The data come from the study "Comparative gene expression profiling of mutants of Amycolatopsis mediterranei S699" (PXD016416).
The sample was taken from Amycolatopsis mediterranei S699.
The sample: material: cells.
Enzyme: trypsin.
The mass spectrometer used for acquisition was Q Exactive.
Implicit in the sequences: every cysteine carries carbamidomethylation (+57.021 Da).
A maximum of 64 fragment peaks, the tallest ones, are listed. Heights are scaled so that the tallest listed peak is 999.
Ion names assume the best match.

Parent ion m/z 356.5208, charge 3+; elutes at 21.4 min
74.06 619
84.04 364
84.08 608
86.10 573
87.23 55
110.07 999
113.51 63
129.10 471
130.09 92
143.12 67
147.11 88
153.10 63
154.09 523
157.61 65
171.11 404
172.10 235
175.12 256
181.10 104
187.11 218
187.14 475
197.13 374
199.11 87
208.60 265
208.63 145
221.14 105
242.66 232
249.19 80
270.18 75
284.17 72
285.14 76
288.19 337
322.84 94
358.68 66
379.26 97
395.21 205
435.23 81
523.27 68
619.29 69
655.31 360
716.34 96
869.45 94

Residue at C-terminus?
Residue: lysine (K).

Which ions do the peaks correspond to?
y1+ at 147.11; y1++ at 74.06; y2+ at 284.17; y5+ at 655.31; y7+ at 869.45; y7++ at 435.23; y8+++ at 322.84; b2+ at 199.11; y1-H2O+ at 129.10; y1-NH3+ at 130.09; y3-NH3+ at 395.21; y4-NH3+ at 523.27; b2-H2O+ at 181.10; a2+ at 171.11; immonium Q-NH3 at 84.04; immonium K-NH3 at 84.08; immonium L/I at 86.10; immonium H at 110.07

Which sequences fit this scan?
  TPTIDQQHK, 95%